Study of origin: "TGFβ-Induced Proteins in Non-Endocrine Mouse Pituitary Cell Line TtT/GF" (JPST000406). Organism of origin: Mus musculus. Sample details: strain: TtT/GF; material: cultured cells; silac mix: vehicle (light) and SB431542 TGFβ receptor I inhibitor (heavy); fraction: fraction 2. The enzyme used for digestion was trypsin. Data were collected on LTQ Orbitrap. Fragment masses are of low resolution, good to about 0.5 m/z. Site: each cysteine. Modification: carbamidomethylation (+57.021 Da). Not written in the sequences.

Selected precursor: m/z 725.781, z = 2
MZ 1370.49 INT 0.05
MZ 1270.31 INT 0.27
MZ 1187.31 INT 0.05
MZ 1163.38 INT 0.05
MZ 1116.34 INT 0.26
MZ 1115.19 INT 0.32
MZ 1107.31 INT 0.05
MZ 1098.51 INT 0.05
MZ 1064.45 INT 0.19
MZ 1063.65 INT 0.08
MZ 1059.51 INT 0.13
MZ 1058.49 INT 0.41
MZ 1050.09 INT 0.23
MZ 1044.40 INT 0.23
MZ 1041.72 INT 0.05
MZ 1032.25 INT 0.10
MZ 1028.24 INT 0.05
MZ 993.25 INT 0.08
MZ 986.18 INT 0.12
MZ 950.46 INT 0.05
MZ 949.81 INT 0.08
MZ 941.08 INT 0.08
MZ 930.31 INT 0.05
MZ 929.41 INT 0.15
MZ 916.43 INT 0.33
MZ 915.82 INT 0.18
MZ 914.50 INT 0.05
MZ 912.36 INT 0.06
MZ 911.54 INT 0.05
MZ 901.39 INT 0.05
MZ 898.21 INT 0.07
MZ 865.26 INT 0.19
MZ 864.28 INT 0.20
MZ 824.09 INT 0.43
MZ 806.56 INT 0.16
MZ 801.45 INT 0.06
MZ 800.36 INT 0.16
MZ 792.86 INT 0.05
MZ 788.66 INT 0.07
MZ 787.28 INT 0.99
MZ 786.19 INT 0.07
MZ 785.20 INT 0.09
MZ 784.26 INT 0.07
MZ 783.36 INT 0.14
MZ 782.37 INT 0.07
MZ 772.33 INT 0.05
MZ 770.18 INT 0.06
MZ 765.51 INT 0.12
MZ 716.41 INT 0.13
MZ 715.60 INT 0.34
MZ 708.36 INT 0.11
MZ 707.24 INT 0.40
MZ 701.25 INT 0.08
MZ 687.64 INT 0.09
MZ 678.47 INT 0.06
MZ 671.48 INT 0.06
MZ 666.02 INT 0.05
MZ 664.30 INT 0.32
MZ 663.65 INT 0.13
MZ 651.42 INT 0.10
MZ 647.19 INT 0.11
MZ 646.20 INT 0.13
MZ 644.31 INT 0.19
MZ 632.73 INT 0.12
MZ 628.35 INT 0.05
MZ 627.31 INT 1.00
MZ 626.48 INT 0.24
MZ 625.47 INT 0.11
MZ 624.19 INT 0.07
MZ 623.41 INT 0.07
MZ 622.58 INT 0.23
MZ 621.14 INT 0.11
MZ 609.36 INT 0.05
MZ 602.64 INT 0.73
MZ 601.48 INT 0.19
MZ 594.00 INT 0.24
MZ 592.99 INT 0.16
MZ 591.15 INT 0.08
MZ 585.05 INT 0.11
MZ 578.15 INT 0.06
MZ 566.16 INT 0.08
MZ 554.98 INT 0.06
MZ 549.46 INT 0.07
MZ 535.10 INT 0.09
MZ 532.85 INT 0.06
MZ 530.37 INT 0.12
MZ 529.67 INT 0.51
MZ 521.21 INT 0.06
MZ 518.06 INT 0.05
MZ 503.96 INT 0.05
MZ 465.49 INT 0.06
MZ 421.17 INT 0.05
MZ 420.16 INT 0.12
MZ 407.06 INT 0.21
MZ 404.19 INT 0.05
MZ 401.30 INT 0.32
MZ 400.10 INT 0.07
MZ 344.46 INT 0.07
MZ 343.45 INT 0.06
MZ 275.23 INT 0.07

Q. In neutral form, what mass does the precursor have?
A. First m/z − 1.00728, then × 2: 1449.547 Da.

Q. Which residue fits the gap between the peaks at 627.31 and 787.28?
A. They sit 159.97 apart, and that matches cysteine (C) with carbamidomethylation (residue mass 160.03).

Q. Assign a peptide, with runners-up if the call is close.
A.
#1 MDCQECPEGYR[Label:13C(6)] (0.99)

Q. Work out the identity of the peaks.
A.
| m/z | ion |
|---|---|
| 627.31 | y5 |
| 787.28 | y6 |
| 602.64 | y9²⁺ |
| 824.09 | b6 |
| 916.43 | y7 |
| 401.30 | y3 |
| 664.30 | b5 |
| 1270.31 | b10 |
| 1050.09 | b8 |
| 1044.40 | y8 |
| 407.06 | b3 |
| 646.20 | b5-H2O |
| 530.37 | y4 |
| 1032.25 | b8-H2O |
| 535.10 | b4 |
| 770.18 | y6-NH3 |
| 1107.31 | b9 |
| 518.06 | b4-NH3 |
| 609.36 | y5-H2O |
| 1187.31 | y9-NH3 |
| 628.35 | y5 M+1 |

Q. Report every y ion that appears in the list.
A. y3, y4, y5, y6, y7, y8 and y9.

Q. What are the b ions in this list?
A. b3, b4, b5, b6, b8, b9 and b10.